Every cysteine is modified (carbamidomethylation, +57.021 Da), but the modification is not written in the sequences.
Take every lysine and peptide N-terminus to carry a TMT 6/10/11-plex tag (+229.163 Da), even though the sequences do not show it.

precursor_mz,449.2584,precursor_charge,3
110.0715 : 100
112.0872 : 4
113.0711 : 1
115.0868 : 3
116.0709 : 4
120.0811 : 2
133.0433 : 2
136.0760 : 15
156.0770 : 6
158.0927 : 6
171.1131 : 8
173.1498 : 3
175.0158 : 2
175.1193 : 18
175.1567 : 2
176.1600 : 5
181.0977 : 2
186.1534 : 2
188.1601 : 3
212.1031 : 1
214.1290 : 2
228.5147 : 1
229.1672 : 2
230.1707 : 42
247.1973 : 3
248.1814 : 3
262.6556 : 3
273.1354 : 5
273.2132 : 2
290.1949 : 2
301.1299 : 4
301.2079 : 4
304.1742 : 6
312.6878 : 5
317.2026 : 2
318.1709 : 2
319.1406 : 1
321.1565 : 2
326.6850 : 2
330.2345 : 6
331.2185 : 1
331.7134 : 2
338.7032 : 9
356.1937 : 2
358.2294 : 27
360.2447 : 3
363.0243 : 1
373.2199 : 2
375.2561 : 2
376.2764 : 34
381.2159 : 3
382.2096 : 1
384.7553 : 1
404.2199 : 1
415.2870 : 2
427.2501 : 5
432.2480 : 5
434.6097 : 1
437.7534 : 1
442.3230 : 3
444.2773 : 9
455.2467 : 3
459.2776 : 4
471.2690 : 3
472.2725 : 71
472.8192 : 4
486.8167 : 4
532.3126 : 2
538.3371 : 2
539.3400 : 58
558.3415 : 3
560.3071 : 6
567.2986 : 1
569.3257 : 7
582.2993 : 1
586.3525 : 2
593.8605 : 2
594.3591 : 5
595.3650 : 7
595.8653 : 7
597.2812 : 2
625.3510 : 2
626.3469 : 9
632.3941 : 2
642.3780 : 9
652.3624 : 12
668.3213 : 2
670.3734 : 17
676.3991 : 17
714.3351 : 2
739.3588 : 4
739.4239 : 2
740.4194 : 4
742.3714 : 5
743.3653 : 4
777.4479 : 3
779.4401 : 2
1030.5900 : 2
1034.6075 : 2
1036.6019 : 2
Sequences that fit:
#1 QNPTHYK | 0.99
Molecular formula: C55[13C]8H98N14[15N]2O16
Mass error: -1.6 ppm
Backbone bonds with an ion: 6 of 6
From protein: Small ribosomal subunit protein uS13A (RPS18A, P0CX55)
Taxon: Saccharomyces cerevisiae
Order not fixed by the main ion series: none
Annotation: 110.0715 [immonium H] | 136.0760 [immonium Y] | 212.1031 [internal NP] | 230.1707 [whole tag] | 273.1354 [internal HY-CO] | 301.1299 [internal HY] | 330.2345 [a1] | 338.7032 [y3(2+)] | 358.2294 [b1] | 376.2764 [y1] | 404.2199 [b5(2+)] | 437.7534 [y5(2+)] | 444.2773 [a2] | 455.2467 [b2-NH3] | 472.2725 [b2] | 539.3400 [y2] | 569.3257 [b3] | 642.3780 [a4] | 652.3624 [b4-H2O] | 670.3734 [b4] | 676.3991 [y3] | 777.4479 [y4]

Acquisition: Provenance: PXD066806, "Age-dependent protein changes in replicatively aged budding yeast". The sample originates from Saccharomyces cerevisiae. The study asks which nuclear proteins change in abundance in the earliest stages of replicative aging in budding yeast. Nuclei from young daughter cells (about 0-2 generations) and moderately aged mother cells (about 6-7 generations) from mini-chemostat aging devices were compared by TMT proteomics, with 5 biological replicates per group multiplexed together. Experimental condition: strain: BY4743 (diploid); material: isolated nuclei. Cleavage enzyme: trypsin. The instrument used was Q Exactive.